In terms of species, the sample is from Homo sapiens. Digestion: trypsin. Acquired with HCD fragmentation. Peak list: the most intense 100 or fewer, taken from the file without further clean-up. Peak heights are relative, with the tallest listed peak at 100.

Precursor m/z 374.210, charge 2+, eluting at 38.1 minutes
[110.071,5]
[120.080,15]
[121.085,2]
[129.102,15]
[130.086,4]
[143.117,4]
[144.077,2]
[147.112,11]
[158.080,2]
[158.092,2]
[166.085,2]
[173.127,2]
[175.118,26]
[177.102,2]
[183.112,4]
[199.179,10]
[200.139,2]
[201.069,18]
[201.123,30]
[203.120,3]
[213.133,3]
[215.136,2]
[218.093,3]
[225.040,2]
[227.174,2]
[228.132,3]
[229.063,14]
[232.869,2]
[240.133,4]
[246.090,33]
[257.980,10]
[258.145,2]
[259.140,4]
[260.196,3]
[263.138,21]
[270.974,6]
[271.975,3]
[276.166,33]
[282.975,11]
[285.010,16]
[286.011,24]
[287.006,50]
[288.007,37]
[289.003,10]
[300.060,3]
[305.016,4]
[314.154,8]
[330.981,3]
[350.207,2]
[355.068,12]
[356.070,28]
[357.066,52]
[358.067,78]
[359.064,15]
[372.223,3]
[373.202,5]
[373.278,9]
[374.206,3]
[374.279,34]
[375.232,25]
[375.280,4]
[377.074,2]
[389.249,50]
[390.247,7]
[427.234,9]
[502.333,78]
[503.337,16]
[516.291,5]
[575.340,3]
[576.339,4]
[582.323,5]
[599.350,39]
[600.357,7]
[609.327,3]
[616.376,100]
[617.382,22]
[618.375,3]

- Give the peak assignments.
  175.118 (y1 +R); 276.166 (y2 +T); 389.249 (y3 +L); 502.333 (y4 +L); 616.376 (y5 +N); 246.090 (b2 +MN); 158.092 (y1-NH3); 259.140 (y2-NH3); 372.223 (y3-NH3); 599.350 (y5-NH3); 229.063 (b2-NH3); 218.093 (a2); 199.179 (LL-CO internal); 200.139 (NL-CO internal); 227.174 (LL internal); 228.132 (NL internal); 503.337 (y4 iso1); 600.357 (y5-NH3 iso1); 617.382 (y5 iso1)

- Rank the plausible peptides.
  MNLLTR (very likely)

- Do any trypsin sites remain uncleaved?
  Count: 0.

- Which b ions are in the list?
  b2.

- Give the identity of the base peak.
  The signal at m/z 616.376 corresponds to y5, namely the last 5 residues (NLLTR), charge 1+.

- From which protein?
  RNA cytosine C(5)-methyltransferase NSUN2 (NSUN2, Q08J23), residues 546 to 551; number of other genes with the same peptide: 1.